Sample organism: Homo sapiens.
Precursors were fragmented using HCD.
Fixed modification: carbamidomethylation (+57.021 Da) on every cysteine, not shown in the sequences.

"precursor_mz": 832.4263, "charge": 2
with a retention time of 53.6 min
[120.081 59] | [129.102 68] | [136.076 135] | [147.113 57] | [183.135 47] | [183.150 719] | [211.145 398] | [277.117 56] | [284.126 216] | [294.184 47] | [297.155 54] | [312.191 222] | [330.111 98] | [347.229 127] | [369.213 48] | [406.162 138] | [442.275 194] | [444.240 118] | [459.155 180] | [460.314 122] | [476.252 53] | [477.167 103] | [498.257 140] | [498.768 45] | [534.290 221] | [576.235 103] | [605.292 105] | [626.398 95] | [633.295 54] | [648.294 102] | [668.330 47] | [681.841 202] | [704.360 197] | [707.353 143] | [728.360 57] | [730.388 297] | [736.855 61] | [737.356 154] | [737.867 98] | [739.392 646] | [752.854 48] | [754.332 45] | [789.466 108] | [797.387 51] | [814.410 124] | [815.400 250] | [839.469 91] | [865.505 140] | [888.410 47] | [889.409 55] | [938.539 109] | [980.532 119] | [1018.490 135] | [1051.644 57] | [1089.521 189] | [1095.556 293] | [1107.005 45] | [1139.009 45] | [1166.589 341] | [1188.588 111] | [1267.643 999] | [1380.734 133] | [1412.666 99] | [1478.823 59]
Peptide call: GEPITADDYLELSLK
Conf.: very strong, 99%
Modified residues: none; Monoisotopic mass: 1662.8352 Da; Matched intensity: 42%; Source protein: Guanylate-binding protein 2 (GBP2, P32456); Precursor neutral mass: 1662.838 Da
Peak annotations:
- y11, 1267.643
- y13 2+, 739.392
- y10, 1166.589
- y13-H2O 2+, 730.388
- y9, 1095.556
- internal PIT, 312.191
- b3, 284.126
- b5, 498.257
- y7, 865.505
- Imm-Y, 136.076
- y12, 1380.734
- y3, 347.229
- y4, 460.314
- y8, 980.532
- y1-H2O, 129.102
- y1, 147.113
- internal PIT-H2O, 294.184